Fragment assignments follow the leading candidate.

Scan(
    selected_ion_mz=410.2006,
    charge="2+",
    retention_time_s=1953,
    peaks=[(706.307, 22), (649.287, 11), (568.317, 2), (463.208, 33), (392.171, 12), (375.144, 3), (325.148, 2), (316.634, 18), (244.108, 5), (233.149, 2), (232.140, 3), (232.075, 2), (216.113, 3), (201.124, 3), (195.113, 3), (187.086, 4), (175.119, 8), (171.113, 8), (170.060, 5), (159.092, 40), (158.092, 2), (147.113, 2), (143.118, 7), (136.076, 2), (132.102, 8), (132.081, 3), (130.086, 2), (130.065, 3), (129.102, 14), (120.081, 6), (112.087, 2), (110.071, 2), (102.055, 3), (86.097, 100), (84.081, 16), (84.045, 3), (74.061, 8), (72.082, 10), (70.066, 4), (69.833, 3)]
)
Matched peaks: 86.10 = imm(L/I) | 112.09 = imm(R-NH3) | 143.12 = a2 | 158.09 = y1-NH3 | 159.09 = imm(W) | 171.11 = b2 | 175.12 = y1 | 216.11 = int GW-CO | 232.08 = int AC(cam) | 232.14 = y2 | 244.11 = int GW | 316.63 = y5-NH3^2+ | 325.15 = y5^2+ | 375.14 = y3-NH3 | 392.17 = y3 | 463.21 = y4 | 649.29 = y5 | 706.31 = y6
Call: LGWAC(cam)GR [confident, 99%]
Modified residues: carbamidomethylation on C5; Elemental formula: C35H54N12O9S; Error: +1.1 ppm; Share of listed intensity explained: 72%; Bonds covered: 6 of 6; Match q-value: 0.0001; Order taken from the database: none

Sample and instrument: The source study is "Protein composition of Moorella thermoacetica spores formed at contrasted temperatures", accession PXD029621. The sample under study is from Moorella thermoacetica ATCC 39073. Conditions of this sample: strain: ATCC 39073; material: spores; treatment: sporulation at 55 °C; medium: meat liver agar; extract: total spore protein extract. Proteolysis was carried out with trypsin. Measured on Exactive Plus (HCD).